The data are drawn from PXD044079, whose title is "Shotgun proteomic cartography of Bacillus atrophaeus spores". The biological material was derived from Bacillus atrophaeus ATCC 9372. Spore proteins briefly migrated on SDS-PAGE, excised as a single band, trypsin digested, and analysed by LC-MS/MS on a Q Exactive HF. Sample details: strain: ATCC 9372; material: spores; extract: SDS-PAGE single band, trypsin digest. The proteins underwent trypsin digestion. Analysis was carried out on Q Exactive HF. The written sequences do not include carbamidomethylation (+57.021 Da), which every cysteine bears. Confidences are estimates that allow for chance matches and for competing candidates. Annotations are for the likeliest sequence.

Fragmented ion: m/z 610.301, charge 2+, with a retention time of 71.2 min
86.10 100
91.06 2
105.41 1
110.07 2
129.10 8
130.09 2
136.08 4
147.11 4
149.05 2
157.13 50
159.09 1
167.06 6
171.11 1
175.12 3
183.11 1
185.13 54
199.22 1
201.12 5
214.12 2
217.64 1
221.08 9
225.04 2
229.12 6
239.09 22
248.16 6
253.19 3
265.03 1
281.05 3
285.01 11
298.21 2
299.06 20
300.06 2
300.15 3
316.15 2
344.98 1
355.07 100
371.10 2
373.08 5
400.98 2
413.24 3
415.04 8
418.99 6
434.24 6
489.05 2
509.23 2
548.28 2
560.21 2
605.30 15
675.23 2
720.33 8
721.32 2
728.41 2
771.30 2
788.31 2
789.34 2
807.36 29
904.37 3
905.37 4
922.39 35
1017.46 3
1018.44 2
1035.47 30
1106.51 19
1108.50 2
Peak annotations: immonium L/I 86.10; y1-H2O 129.10; y1-NH3 130.09; y1 147.11; a2 157.13; immonium W 159.09; b2 185.13; int. LD-CO 201.12; int. LD 229.12; y2 248.16; b3 298.21; int. ALD 300.15; int. LDS 316.15; b4 413.24; y3 434.24; y9-H2O(2+) 509.23; y4 548.28; y5 605.30; y6 720.33; y7 807.36; y8-NH3 905.37; y8 922.39; y9-H2O 1017.46; y9-NH3 1018.44; y9 1035.47; y10 1106.51
Assignment: IALDSDGNWTK [near certain]
Modified residues: none; Calculated monoisotopic mass: 1218.5881 Da; Backbone bonds with an ion: 10 of 10; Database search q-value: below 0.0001; Species: Bacillus atrophaeus